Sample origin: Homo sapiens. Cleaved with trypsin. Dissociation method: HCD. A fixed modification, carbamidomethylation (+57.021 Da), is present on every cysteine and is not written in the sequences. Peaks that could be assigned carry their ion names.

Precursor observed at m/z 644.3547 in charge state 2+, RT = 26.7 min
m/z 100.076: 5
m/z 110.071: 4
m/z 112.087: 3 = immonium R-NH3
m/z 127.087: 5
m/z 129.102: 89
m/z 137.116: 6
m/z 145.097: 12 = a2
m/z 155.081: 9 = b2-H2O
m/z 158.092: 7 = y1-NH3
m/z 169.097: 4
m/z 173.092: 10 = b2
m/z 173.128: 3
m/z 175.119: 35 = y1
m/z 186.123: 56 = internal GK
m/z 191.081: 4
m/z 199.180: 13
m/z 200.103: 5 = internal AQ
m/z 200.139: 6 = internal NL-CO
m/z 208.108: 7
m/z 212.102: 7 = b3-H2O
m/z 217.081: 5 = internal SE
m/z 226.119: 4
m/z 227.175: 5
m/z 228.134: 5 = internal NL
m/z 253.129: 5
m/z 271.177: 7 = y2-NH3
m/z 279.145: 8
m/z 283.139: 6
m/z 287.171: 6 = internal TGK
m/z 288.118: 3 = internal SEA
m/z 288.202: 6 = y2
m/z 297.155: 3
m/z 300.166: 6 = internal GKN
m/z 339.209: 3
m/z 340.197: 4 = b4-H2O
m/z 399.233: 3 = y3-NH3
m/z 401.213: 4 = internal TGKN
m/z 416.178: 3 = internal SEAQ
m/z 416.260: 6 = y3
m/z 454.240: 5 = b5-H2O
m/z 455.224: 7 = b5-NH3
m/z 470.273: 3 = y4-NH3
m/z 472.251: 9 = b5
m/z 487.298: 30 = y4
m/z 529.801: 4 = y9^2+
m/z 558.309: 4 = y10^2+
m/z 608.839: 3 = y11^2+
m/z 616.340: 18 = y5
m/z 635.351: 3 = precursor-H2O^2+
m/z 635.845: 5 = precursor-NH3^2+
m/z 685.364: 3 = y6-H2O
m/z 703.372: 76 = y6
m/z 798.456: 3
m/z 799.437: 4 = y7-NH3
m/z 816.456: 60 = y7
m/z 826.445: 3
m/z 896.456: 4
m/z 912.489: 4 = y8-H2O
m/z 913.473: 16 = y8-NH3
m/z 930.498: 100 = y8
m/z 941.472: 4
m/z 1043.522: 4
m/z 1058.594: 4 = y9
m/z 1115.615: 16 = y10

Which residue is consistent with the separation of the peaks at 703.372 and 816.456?
The residue mass of leucine or isoleucine (L/I) is 113.084, which matches the gap of 113.084.

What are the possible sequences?
ATGKNLSEAQLR
Probability: 99%

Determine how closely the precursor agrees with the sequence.
Theoretical m/z = 644.3544, thus error = +0.5 ppm.